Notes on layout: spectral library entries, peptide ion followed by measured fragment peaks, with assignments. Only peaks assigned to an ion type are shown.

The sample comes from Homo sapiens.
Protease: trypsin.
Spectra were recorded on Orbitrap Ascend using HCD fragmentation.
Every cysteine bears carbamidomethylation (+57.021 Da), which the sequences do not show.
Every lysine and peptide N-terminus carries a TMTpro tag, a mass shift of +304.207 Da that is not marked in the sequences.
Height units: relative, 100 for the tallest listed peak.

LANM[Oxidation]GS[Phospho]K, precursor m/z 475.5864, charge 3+
186.087 4 internal AN
205.064 7 internal M[Oxidation]G
260.674 6 y2-H3PO4(2+)
262.085 3 internal NM[Oxidation]
289.185 28 y3-H3PO4(2+)
305.214 23 tag ion
362.702 6 y4-H3PO4(2+)
390.303 11 a1
418.298 49 b1
451.319 35 y1
454.253 3 p-CH4SO(3+)
461.341 4 a2
489.335 54 b2
520.341 36 y2-H3PO4
575.383 9 a3
577.362 69 y3-H3PO4
603.378 100 b3
618.319 4 y2
724.396 2 y4-H3PO4
Conf.: confident, 99%

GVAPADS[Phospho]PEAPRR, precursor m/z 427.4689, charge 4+
141.102 9 internal AP-CO
159.076 7 internal AD-CO
169.097 4 internal AP
175.119 24 y1
187.071 12 internal AD
250.158 9 y4(2+)
284.123 3 internal PAD
305.214 4 tag ion
334.240 3 a1
362.235 100 b1
363.206 17 y6(2+)
392.511 7 y10(3+)
397.716 16 y7-H3PO4(2+)
433.309 16 a2
455.230 19 y8-H3PO4(2+)
461.304 53 b2
482.282 3 y4-NH3
490.748 23 y9-H3PO4(2+)
499.309 4 y4
504.346 2 a3
532.341 19 b3
539.275 31 y10-H3PO4(2+)
725.402 3 y6
Conf.: confident, 99%

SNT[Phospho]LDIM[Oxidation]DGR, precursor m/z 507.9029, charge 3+
158.092 7 y1-NH3
175.118 10 y1
201.123 22 internal LD-CO
215.113 5 y2-NH3
229.118 6 internal LD
232.140 75 y2
272.147 8 y5-CH4SO(2+)
304.147 8 y5(2+)
305.213 13 tag ion
347.166 24 y3
364.251 4 a1
392.246 29 b1
430.204 32 y4-CH4SO
478.293 6 a2
488.278 5 b2-H2O
494.202 55 y4
506.289 68 b2
543.288 39 y5-CH4SO
589.326 100 b3-H3PO4
607.286 39 y5
658.314 85 y6-CH4SO
702.410 9 b4-H3PO4
704.302 7 y6-H2O
722.312 90 y6
771.397 5 y7-CH4SO
817.436 48 b5-H3PO4
835.393 8 y7
915.415 9 b5
Conf.: confident, 99%

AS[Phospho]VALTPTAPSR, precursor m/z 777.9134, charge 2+
175.119 2 y1
342.177 4 y3-NH3
348.256 1 a1
359.203 3 y3
376.251 5 b1
430.240 1 y4
445.273 4 b2-H3PO4
544.341 3 b3-H3PO4
611.314 1 y6-NH3
615.378 2 b4-H3PO4
628.341 8 y6
713.356 1 b4
728.463 2 b5-H3PO4
728.925 100 p-H3PO4(2+)
729.386 3 y7
768.909 2 p-H2O(2+)
826.437 1 b5
829.510 4 b6-H3PO4
842.472 3 y8
909.475 2 b6-H2O
913.509 5 y9
1012.577 6 y10
1081.598 4 y11-H3PO4
1098.647 1 b9-H3PO4
Conf.: confident, 99%